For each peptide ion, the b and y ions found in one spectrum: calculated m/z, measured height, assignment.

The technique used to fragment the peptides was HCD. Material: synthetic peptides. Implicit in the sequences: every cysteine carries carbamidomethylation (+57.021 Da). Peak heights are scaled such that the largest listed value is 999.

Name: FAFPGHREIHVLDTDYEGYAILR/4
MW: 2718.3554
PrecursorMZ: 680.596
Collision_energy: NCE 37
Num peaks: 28
175.12 310 y1
219.11 290 b2
288.20 220 y2
318.20 20 y5 2+
366.18 50 b3
401.29 340 y3
471.73 20 b8 2+
472.32 799 y4
528.27 30 b9 2+
596.80 430 b10 2+
635.39 260 y5
646.34 200 b11 2+
692.41 999 y6
702.88 90 b12 2+
760.39 270 b13 2+
810.92 30 b14 2+
813.42 30 b7
821.45 290 y7
868.43 480 b15 2+
942.46 70 b8
949.96 50 b16 2+
984.51 70 y8
1042.99 40 b18 2+
1055.54 120 b9
1099.54 20 y9
1192.60 80 b10
1291.67 50 b11
1519.78 20 b13

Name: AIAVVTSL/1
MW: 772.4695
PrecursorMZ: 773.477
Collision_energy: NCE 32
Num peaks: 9
185.13 210 b2
219.13 120 y2
256.17 999 b3
320.18 80 y3
355.23 759 b4
419.25 30 y4
454.30 100 b5
555.35 50 b6
642.38 10 b7

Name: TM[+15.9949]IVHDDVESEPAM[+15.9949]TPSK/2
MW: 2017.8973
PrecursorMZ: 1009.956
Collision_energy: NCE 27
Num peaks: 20
249.09 407 b2
331.20 999 y3
362.17 592 b3
432.25 370 y4
461.24 185 b4
579.28 148 y5
598.30 333 b5
713.33 222 b6
747.37 888 y7
779.84 518 y14 2+
829.37 407 y15 2+
885.91 185 y16 2+
927.42 259 b8
1092.49 185 y10
1191.56 222 y11
1272.54 481 b11
1306.58 185 y12
1421.61 296 y13
1558.67 481 y14
1688.71 148 b15

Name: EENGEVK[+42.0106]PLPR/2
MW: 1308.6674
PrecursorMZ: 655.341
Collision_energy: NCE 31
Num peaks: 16
175.12 30 y1
259.09 90 b2
272.17 210 y2
326.71 30 y5 2+
373.14 10 b3
376.24 20 y6 2+
385.26 30 y3
430.16 20 b4
482.31 999 y4
559.20 40 b5
652.41 589 y5
658.27 20 b6
751.48 500 y6
880.53 120 y7
937.55 250 y8
1051.59 240 y9

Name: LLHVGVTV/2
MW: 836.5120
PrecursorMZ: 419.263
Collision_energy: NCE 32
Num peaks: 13
110.07 370 imm H
118.09 819 y1
219.13 699 y2
227.18 30 b2
260.67 10 b5 2+
360.72 40 b7 2+
364.23 999 b3
463.30 280 b4
520.32 669 b5
611.35 30 y6
619.39 559 b6
720.44 130 b7
724.44 20 y7

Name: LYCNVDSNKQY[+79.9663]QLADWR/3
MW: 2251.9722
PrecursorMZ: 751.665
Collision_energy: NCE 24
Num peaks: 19
175.12 80 y1
277.15 450 b2
361.20 599 y2
437.19 170 b3
476.23 130 y3
547.26 200 y4
644.30 60 y9 2+
650.30 60 b5
701.32 60 y10 2+
733.29 50 b11 2+
744.84 220 y11 2+
788.40 80 y6
797.32 60 b12 2+
802.35 619 y12 2+
851.88 260 y13 2+
908.90 609 y14 2+
988.92 999 y15 2+
1031.43 50 y7
1070.45 170 y16 2+

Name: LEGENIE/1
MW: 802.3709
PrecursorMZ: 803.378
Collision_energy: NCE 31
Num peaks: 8
148.06 60 y1
243.13 819 b2
261.14 180 y2
300.16 450 b3
375.19 180 y3
429.20 440 b4
543.24 999 b5
656.33 539 b6

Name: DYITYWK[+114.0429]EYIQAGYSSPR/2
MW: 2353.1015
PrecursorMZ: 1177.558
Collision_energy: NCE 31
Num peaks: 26
272.17 160 y2
279.10 440 b2
359.20 170 y3
392.18 250 b3
446.24 200 y4
493.23 270 b4
609.30 110 y5
656.29 70 b5
666.32 519 y6
737.36 579 y7
756.88 90 y12 2+
842.37 170 b6
849.92 330 y13 2+
865.42 859 y8
931.45 180 y14 2+
978.50 500 y9
981.97 160 y15 2+
1038.51 70 y16 2+
1084.51 140 b7
1141.56 789 y10
1270.61 999 y11
1376.62 50 b9
1512.74 729 y12
1698.82 440 y13
1861.89 170 y14
1962.93 70 y15

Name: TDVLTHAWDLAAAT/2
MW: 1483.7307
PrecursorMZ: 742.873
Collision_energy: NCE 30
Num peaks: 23
120.07 370 y1
191.10 529 y2
217.08 200 b2
262.14 70 y3
316.15 250 b3
333.18 40 y4
429.23 60 b4
462.73 20 b8 2+
520.25 470 b9 2+
530.28 40 b5
576.79 649 b10 2+
612.31 500 b11 2+
647.82 150 b12 2+
667.34 140 b6
683.34 20 b13 2+
738.38 330 b7
924.46 190 b8
1039.48 999 b9
1056.51 20 y10
1152.57 589 b10
1223.61 719 b11
1294.64 440 b12
1365.68 30 b13

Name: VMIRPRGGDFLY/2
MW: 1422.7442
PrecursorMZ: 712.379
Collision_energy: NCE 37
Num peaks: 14
182.08 200 y1
231.12 130 b2
295.17 50 y2
377.23 60 b6 2+
434.25 20 b8 2+
491.77 999 b9 2+
500.30 60 b4
540.78 20 y9 2+
565.30 90 b10 2+
597.32 30 y10 2+
621.84 30 b11 2+
662.85 30 y11 2+
924.46 140 y8
1129.59 20 b10

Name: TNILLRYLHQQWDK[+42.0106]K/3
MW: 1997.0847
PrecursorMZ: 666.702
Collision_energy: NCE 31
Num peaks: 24
147.11 250 y1
216.10 899 b2
317.22 939 y2
329.18 190 b3
432.25 160 y3
506.25 170 y7 2+
562.83 130 b9 2+
618.32 300 y4
626.86 200 b10 2+
690.89 170 b11 2+
711.45 60 b6
722.38 150 y10 2+
746.38 150 y5
778.92 320 y11 2+
783.93 60 b12 2+
835.46 999 y12 2+
841.44 599 b13 2+
874.44 230 y6
892.00 779 y13 2+
926.50 130 b14 2+
949.03 200 y14 2+
987.60 390 b8
1011.50 170 y7
1124.66 240 b9

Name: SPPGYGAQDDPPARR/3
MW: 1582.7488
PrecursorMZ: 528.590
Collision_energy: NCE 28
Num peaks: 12
185.09 190 b2
282.14 20 b3
298.68 420 y5 2+
356.20 20 y6 2+
502.23 10 b5
541.77 40 y10 2+
596.36 270 y5
623.30 30 y11 2+
651.81 100 y12 2+
700.34 999 y13 2+
711.39 20 y6
988.40 20 b10

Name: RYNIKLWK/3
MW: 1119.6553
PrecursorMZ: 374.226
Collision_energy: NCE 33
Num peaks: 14
147.11 320 y1
217.61 30 b3 2+
287.69 10 y4 2+
320.17 220 b2
333.19 440 y2
338.20 20 b5 2+
394.74 140 b6 2+
434.21 999 b3
446.28 260 y3
487.78 20 b7 2+
547.30 260 b4
574.37 150 y4
675.39 280 b5
788.48 80 b6

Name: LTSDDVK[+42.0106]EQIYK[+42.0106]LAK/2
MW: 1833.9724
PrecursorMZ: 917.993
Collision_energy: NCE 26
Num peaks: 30
147.11 120 y1
215.14 170 b2
218.15 250 y2
331.23 280 y3
417.20 50 b4
501.34 290 y4
532.22 200 b5
602.85 100 y9 2+
631.29 170 b6
652.38 40 y10 2+
664.40 440 y5
752.88 40 b12 2+
767.41 20 y12 2+
777.49 240 y6
801.40 120 b7
810.93 150 y13 2+
861.45 80 y14 2+
905.55 440 y7
930.44 70 b8
1034.59 839 y8
1058.50 100 b9
1171.58 80 b10
1204.69 999 y9
1303.76 210 y10
1334.65 40 b11
1418.79 130 y11
1504.75 50 b12
1533.82 80 y12
1617.84 20 b13
1620.85 140 y13